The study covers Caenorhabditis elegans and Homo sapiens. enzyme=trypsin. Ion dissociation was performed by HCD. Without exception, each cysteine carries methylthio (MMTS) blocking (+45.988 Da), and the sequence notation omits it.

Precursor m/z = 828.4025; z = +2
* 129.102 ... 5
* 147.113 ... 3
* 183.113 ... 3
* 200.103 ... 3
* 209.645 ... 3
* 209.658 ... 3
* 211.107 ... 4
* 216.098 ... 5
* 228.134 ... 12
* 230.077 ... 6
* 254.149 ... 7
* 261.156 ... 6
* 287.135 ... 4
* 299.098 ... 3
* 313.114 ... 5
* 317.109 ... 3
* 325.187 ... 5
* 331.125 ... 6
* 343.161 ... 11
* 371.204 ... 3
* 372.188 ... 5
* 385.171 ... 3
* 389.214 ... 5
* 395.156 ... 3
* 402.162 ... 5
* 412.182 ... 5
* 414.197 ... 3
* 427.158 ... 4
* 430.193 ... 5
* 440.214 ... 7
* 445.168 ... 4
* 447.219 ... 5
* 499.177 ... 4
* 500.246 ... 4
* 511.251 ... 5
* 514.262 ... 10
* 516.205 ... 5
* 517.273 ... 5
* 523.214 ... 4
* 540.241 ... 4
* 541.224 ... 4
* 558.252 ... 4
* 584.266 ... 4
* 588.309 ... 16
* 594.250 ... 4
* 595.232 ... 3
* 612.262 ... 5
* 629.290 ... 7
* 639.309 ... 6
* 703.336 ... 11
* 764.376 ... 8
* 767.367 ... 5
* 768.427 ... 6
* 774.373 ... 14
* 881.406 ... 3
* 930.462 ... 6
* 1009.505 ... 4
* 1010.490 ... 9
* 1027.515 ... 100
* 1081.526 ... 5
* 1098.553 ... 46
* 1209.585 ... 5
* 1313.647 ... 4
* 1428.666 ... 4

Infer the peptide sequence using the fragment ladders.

In neutral form, the 2+ precursor at m/z 828.4025 has a mass of 1654.790 Da.

y ions, from the C-terminus, starting at water plus a proton (19.018):
y1 147.113: +128.095 = K
y2 261.156: +114.043 = N
y3 389.214: +128.058 = Q
y4 517.273: +128.059 = Q
y5 588.309: +71.036 = A
y6 703.336: +115.027 = D
y7 774.373: +71.037 = A
y 930.462: +156.089 = a mass that would fit R, or G + V
y 1027.515: +97.053 = P
y 1098.553: +71.038 = A
y 1313.647: +215.094 = a mass that would fit N + T, or Q + S
y 1428.666: +115.019 = D
MH+ exceeds the last y ion by 227.13, corresponding to a mass that would fit A + R, or L/I + N, or Q + V

b ladder, starting at 1.007 for a proton, read from the N-terminus:
b2 228.134: +227.127 = a mass that would fit A + R, or L/I + N, or Q + V
b3 343.161: +115.027 = D
b4 430.193: +87.032 = S
b5 558.252: +128.059 = Q
b6 629.290: +71.038 = A

Sequence with mass gaps: [227.127]DSQAP[156.089]ADAQQNK.

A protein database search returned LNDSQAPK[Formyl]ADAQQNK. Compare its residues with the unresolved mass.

227.127 = LN (calculated 227.127)
156.089 = K[Formyl] (calculated 156.090)
Whole peptide: calculated 1654.791 Da, measured 1654.790.

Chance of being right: 90%
Marked peaks:
147.11	y1
261.16	y2
389.21	y3
517.27	y4
588.31	y5
703.34	y6
774.37	y7
930.46	y8
1027.52	y9
514.26	y9++
1098.55	y10
1313.65	y12
1428.67	y13
228.13	b2
343.16	b3
430.19	b4
558.25	b5
629.29	b6
129.10	y1-H2O
371.20	y3-H2O
372.19	y3-NH3
500.25	y4-NH3
1009.51	y9-H2O
1010.49	y9-NH3
1081.53	y10-NH3
1209.59	y11-NH3
211.11	b2-NH3
412.18	b4-H2O
540.24	b5-H2O
541.22	b5-NH3
612.26	b6-NH3
200.10	int. QA
216.10	int. SQ
230.08	int. ND
254.15	int. PK[Formyl]
287.14	int. SQA
299.10	int. NDS-H2O
313.11	int. DSQ-H2O
317.11	int. NDS
325.19	int. APK[Formyl]
331.13	int. DSQ
402.16	int. DSQA
414.20	int. K[Formyl]ADA
440.21	int. PK[Formyl]AD
445.17	int. NDSQ
511.25	int. PK[Formyl]ADA
639.31	int. PK[Formyl]ADAQ